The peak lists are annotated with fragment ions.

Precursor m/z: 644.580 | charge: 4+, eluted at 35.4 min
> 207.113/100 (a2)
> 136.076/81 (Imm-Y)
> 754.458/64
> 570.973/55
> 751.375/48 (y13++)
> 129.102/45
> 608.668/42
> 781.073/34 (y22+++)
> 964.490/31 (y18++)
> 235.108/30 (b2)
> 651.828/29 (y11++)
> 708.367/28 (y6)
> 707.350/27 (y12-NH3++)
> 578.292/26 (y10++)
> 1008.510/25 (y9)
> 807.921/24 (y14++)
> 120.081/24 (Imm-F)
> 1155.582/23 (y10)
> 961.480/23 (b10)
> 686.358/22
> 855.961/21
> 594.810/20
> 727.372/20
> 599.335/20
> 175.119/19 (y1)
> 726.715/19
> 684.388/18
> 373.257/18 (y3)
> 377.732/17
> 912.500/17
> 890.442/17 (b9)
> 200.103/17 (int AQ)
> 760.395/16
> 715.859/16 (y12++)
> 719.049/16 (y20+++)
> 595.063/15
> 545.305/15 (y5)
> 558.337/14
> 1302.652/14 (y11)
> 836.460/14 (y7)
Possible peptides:
1) AYADVKGNAAIAQFFGDKYGDVVR (high, 99%)
Formula: C117H175N31O35 | Explained intensity: 62% | Protein match: Alanine--tRNA ligase (alaS, B2UKT4) | Position in protein: 653-676 | Organism: Akkermansia muciniphila

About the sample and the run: The sample is from Akkermansia muciniphila ATCC BAA-835. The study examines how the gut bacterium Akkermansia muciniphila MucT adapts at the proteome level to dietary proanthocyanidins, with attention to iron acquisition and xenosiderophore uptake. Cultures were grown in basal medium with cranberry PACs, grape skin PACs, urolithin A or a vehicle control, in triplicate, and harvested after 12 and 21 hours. Recorded for this sample: strain: MucT (ATCC BAA-835); material: cells; medium: basal medium; treatment: vehicle control; time: 12 h. The proteins had been digested by trypsin. Mass spectrometer: Orbitrap Exploris 480. Fragmentation method: HCD.